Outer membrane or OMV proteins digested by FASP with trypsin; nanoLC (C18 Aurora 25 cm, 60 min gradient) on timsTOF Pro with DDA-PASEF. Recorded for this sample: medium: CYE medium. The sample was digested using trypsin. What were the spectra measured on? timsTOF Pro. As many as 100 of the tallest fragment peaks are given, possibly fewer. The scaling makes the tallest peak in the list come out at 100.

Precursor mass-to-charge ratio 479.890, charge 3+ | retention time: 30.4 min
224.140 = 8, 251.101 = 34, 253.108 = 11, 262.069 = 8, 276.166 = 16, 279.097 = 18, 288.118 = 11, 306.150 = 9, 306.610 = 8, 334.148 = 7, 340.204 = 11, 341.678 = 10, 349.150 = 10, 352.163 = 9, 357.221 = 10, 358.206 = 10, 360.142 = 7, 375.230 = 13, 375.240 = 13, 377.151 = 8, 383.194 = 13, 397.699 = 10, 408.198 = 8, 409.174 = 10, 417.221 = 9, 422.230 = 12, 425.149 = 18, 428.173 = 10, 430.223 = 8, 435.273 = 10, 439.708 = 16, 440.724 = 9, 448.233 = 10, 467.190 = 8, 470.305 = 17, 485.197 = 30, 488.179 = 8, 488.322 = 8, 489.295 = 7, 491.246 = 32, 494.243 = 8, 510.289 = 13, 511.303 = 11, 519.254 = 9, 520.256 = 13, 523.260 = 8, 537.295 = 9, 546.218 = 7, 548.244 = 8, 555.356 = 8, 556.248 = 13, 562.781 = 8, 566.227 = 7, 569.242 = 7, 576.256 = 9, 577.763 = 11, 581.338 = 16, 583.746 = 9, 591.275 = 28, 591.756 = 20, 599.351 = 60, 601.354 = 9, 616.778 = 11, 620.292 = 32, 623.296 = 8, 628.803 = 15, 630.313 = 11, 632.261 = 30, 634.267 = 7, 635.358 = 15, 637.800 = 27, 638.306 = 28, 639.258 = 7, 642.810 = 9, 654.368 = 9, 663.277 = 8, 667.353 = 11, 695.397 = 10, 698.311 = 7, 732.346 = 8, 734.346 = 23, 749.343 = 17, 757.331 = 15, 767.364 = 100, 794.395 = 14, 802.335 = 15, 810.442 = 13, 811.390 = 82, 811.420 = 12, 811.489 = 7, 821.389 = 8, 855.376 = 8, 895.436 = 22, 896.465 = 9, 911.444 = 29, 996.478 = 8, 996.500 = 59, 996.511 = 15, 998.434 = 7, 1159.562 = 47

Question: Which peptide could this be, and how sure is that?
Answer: YDYTKFEGETGK
P(correct): 0.99
Alternative assignments: none found

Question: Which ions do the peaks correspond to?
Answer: 251.101 = a2; 279.097 = b2; 288.118 = internal GET; 439.708 = y8-NH3^2; 448.233 = y8^2; 491.246 = y5; 620.292 = y6; 628.803 = y11-H2O^2; 637.800 = y11^2; 638.306 = y11^2 13C; 749.343 = y7-H2O; 767.364 = y7; 895.436 = y8; 996.500 = y9; 1159.562 = y10

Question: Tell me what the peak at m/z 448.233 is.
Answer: The ion at m/z 448.233 is y8^2, corresponding to the last 8 residues (KFEGETGK), charge 2+.

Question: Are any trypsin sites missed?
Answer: 1, namely after K5.

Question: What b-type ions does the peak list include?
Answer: b2.